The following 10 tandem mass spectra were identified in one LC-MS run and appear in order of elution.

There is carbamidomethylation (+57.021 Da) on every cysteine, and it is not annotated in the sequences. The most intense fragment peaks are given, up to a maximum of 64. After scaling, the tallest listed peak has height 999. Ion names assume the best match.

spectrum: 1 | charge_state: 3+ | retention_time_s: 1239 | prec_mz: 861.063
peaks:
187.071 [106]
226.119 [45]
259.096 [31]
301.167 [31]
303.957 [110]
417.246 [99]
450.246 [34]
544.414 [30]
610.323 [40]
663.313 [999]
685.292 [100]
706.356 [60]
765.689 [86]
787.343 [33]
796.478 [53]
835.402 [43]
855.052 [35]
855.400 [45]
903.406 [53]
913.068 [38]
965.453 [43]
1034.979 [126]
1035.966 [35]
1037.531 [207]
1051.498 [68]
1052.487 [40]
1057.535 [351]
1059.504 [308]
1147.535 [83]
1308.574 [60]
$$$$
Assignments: 1057.535 b10, 1034.979 y17^2+, 187.071 b2, 1147.535 y19^2+, 1051.498 y8, 1308.574 y10, 706.356 y5, 855.400 parent-NH3^3+, 835.402 y6, 855.052 parent-H2O^3+, 450.246 y3
Plausible peptides:
#1 GETPQPRPGHTDQESEEQQQFR	0.90
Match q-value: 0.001

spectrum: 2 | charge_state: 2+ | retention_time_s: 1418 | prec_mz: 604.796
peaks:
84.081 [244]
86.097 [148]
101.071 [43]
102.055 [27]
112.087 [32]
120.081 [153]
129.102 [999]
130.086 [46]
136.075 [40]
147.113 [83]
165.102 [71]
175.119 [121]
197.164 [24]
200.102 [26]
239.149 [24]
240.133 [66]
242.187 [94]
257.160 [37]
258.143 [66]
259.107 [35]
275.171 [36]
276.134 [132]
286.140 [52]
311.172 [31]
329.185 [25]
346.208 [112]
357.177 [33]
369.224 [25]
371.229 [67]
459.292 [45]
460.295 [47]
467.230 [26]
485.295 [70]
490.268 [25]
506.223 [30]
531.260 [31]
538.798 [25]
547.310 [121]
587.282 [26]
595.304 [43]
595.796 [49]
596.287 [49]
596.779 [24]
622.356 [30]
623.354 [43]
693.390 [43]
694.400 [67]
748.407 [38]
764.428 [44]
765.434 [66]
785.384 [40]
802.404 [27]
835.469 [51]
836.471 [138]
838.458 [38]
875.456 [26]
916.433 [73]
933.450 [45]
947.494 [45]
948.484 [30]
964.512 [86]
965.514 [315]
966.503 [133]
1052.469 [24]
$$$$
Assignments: 120.081 imm(F), 276.134 b2, 175.119 y1, 916.433 y8-NH3, 485.295 y4, 595.796 parent-H2O^2+, 596.287 parent-NH3^2+, 933.450 y8, 101.071 imm(Q), 785.384 y7-NH3, 259.107 b2-NH3, 112.087 imm(R-NH3), 531.260 y9^2+, 802.404 y7, 102.055 imm(E), 467.230 y8^2+
Plausible peptides:
#1 FQMTSEGPRR	0.99
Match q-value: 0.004
Apparently also in the isolation window: IKEAAAYIAQK (2+, m/z 603.35): 147.113 y1, 242.187 b2, 275.171 y2, 346.208 y3, 371.229 b3, 459.292 y4, 622.356 y5, 693.390 y6, 764.428 y7, 835.469 y8, 964.512 y9

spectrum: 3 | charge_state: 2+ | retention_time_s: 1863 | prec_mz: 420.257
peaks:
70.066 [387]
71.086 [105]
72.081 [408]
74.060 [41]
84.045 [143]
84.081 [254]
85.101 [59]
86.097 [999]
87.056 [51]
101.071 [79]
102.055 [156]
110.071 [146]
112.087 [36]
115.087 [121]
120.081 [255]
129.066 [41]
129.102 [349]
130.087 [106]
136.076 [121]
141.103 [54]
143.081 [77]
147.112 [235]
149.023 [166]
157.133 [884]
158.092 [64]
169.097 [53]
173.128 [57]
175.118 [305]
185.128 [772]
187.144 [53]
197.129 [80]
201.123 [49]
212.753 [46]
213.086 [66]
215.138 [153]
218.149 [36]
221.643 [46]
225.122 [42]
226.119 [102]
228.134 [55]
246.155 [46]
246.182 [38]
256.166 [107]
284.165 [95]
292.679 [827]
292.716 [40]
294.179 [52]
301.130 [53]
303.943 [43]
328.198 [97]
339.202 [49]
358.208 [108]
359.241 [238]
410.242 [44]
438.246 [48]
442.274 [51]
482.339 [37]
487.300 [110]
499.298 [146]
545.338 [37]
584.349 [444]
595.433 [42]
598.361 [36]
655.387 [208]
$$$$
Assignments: 86.097 imm(L/I), 157.133 a2, 292.679 y5^2+, 185.128 b2, 584.349 y5, 70.066 imm(P), 175.118 y1, 359.241 y3, 655.387 y6, 84.045 imm(Q-NH3), 487.300 y4, 256.166 b3, 226.119 internal PQ, 328.198 y6^2+, 284.165 y5-NH3^2+, 101.071 imm(Q), 158.092 y1-NH3, 141.103 internal AP-CO, 169.097 internal AP, 339.202 internal PQL, 246.155 y2, 410.242 internal LAPQ, 112.087 imm(R-NH3)
Plausible peptides:
#1 ALAPQLAR	0.99
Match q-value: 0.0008

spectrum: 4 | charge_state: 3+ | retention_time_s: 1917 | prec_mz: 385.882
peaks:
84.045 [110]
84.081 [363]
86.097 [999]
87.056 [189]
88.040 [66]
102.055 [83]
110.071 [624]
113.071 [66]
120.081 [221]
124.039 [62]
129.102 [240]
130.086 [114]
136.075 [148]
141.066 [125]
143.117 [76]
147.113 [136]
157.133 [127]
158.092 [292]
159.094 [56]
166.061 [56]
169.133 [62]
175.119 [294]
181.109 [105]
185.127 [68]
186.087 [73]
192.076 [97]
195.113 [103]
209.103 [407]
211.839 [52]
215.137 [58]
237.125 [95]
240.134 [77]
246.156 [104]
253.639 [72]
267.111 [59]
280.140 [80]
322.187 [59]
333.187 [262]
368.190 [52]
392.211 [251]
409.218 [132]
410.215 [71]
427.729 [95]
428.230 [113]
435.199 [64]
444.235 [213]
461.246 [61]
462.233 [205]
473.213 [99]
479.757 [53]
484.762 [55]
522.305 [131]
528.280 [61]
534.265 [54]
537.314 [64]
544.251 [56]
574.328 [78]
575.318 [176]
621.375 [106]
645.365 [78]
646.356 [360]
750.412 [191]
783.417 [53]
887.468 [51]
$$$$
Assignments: 86.097 imm(L/I), 110.071 imm(H), 175.119 y1, 158.092 y1-NH3, 120.081 imm(F), 444.235 y7^2+, 750.412 y6, 409.218 y3, 522.305 y4, 84.045 imm(E-H2O), 621.375 y5, 102.055 imm(E), 435.199 internal PAHE, 169.133 a2, 528.280 y9^2+, 159.094 y1-NH3 M+1, 534.265 b5, 479.757 y8^2+, 887.468 y7
Plausible peptides:
#1 VPAHEVLFSR as its M+1 isotope	0.90
Apparently also in the isolation window: NALAHALQSAR (3+, m/z 384.55): 186.087 b2, 246.156 y2, 333.187 y3, 461.246 y4, 574.328 y5, 645.365 y6

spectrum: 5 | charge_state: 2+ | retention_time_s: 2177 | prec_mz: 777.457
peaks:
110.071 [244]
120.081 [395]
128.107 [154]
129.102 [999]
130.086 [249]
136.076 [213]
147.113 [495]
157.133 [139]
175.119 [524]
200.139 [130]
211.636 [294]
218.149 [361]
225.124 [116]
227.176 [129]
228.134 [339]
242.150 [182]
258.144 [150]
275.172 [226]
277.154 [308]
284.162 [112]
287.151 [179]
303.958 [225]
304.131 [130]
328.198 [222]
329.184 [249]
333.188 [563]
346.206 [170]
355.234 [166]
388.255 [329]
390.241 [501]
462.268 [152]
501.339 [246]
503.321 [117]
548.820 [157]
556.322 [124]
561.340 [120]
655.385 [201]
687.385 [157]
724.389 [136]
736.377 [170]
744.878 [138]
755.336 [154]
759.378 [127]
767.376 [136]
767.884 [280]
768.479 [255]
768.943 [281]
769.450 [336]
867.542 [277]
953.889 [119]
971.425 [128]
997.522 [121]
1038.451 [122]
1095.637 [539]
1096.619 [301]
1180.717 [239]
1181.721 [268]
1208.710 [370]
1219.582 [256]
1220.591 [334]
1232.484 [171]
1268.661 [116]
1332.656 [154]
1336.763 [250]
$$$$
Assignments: 129.102 y1-H2O, 1095.637 b10, 147.113 y1, 1208.710 b11, 218.149 y2, 769.450 parent-NH3^2+ M+1, 768.943 parent-NH3^2+, 867.542 b8, 1181.721 a11 M+1, 768.479 b7, 1336.763 b12, 130.086 y1-NH3, 329.184 y3-NH3, 1180.717 a11, 328.198 y3-H2O, 655.385 b6, 346.206 y3, 687.385 y6, 200.139 y2-H2O, 556.322 b5
Plausible peptides:
#1 RTGQIVLVNNIQAK	0.99
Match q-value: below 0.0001

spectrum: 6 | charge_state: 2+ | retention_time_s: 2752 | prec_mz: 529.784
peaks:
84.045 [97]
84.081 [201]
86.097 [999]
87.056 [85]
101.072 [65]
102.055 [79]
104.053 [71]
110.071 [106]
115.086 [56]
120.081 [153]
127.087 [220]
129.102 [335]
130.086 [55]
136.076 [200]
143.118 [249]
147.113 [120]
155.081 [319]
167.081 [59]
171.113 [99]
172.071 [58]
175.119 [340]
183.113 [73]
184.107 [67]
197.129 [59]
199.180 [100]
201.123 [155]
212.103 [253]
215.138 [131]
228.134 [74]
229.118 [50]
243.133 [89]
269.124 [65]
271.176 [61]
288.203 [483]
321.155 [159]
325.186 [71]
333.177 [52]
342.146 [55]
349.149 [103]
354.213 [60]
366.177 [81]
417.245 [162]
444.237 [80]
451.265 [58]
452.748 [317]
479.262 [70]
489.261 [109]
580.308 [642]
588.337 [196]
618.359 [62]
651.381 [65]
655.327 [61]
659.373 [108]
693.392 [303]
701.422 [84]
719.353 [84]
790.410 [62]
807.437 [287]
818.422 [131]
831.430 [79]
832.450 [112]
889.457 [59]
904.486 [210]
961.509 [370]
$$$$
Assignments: 86.097 imm(L/I), 580.308 y4, 288.203 y2, 961.509 y8, 175.119 y1, 155.081 b2, 452.748 y7^2+, 693.392 y5, 807.437 y6, 212.103 internal PN, 127.087 a2, 904.486 y7, 136.076 imm(Y), 417.245 y3, 215.138 internal EL-CO, 349.149 b4-NH3, 84.045 imm(E-H2O), 243.133 internal EL, 87.056 imm(N), 366.177 b4, 444.237 y7-NH3^2+, 102.055 imm(E), 228.134 internal NI, 325.186 internal PNI, 479.262 b5, 184.107 internal PN-CO, 269.124 internal GPN, 790.410 y6-NH3, 271.176 y2-NH3, 451.265 a5
Plausible peptides:
#1 PGPNIYELR	0.90

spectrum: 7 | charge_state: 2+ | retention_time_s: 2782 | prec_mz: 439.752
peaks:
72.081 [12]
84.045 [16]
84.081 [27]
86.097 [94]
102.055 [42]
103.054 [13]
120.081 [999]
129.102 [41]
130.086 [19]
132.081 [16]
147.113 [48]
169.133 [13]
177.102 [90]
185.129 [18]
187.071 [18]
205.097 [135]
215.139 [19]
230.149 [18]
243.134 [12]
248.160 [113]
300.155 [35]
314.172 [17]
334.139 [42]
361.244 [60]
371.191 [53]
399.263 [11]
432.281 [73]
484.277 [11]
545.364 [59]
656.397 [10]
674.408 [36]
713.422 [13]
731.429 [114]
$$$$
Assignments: 120.081 imm(F), 205.097 b2, 731.429 y7, 248.160 y2, 86.097 imm(L/I), 177.102 a2, 432.281 y4, 361.244 y3, 545.364 y5, 371.191 internal GELA, 147.113 y1, 334.139 b3, 102.055 imm(E), 129.102 y1-H2O, 674.408 y6, 300.155 internal GEL, 84.081 imm(K-NH3), 130.086 y1-NH3, 215.139 internal LT, 230.149 y2-H2O, 187.071 internal GE, 185.129 internal LA, 314.172 internal ELA, 84.045 imm(E-H2O), 713.422 y7-H2O, 243.134 internal EL, 399.263 internal LALT, 656.397 y6-H2O
Plausible peptides:
#1 FGELALTK	0.99
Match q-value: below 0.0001

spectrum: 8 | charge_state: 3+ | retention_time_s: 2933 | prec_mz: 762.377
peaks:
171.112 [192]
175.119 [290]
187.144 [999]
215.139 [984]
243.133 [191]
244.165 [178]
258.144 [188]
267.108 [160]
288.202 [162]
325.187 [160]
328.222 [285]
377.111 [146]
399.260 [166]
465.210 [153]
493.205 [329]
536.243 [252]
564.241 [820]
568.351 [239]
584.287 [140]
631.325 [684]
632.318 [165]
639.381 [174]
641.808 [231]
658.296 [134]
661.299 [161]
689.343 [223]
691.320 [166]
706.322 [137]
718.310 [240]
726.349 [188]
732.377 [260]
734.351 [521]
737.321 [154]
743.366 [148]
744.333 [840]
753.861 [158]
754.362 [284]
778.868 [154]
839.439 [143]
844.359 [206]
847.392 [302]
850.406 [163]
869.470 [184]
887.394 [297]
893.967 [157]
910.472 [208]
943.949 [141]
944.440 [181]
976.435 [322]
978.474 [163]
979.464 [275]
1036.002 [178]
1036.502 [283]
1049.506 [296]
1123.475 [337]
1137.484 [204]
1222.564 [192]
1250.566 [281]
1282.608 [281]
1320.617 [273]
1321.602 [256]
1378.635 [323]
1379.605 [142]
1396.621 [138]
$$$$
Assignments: 187.144 a2, 215.139 b2, 887.394 y16^2+, 328.222 b3, 1036.502 y19^2+ M+1, 979.464 y18^2+, 1320.617 y12, 689.343 y6, 1036.002 y19^2+, 399.260 b4, 778.868 y14^2+, 943.949 y17^2+
Plausible peptides:
#1 TLLALGCHVGMADEKAEDNLK	0.90
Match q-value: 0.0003

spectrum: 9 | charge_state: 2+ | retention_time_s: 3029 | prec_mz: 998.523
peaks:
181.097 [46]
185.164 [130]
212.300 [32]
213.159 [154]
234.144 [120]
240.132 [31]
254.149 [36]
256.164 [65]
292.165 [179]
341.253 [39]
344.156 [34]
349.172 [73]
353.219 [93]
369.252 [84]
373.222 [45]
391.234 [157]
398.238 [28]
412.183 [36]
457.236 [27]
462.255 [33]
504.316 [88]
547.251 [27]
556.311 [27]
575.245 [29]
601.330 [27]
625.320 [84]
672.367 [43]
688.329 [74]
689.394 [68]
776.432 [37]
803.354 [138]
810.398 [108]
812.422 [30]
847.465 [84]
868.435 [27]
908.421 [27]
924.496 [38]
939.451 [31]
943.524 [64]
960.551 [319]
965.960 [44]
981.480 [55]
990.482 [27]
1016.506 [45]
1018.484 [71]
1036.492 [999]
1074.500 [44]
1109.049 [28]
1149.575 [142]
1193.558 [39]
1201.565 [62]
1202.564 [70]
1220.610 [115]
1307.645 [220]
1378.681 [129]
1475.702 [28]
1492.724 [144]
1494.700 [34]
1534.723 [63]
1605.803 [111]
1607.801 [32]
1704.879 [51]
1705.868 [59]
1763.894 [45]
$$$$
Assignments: 1036.492 y9, 960.551 b9, 1307.645 y12, 292.165 b2, 391.234 b3, 213.159 internal VL, 1492.724 y14, 1149.575 y10, 185.164 internal VL-CO, 1378.681 y13, 234.144 y2, 1220.610 y11, 1605.803 y15, 810.398 y7, 504.316 b4, 847.465 b8, 625.320 y5, 688.329 internal PEGQYI, 349.172 y3, 1018.484 y9-H2O, 689.394 b6, 943.524 b9-NH3, 1705.868 y16 M+1, 1704.879 y16, 373.222 b3-H2O, 672.367 b6-NH3, 341.253 internal KVL, 776.432 b7, 412.183 internal PEGQ, 344.156 internal NASA, 462.255 y4, 575.245 internal PEGQY, 398.238 internal VLNA, 1475.702 y14-NH3, 601.330 b5-NH3
Plausible peptides:
#1 YKVLNASAIPEGQYIDSK	0.99
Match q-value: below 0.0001

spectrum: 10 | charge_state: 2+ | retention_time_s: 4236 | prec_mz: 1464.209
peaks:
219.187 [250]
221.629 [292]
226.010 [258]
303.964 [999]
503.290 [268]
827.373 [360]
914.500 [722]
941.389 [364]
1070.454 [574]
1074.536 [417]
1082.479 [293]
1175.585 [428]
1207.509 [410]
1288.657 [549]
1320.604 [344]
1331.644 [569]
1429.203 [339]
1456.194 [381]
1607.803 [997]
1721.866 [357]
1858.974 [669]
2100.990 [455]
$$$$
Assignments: 1607.803 y15, 914.500 y9, 1070.454 b9, 1331.644 y23^2+, 1288.657 y12, 1175.585 y11, 1074.536 y10, 1207.509 b10, 827.373 b7, 1320.604 b11, 503.290 y5
Plausible peptides:
#1 AGHPFMWNEHLGYVLTCPSNLGTGLR	0.90
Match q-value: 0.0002

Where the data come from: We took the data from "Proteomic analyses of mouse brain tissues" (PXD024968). Organism: Mus musculus. The digest was prepared with trypsin. The mass spectrometer used was Q Exactive HF, with HCD as the fragmentation method.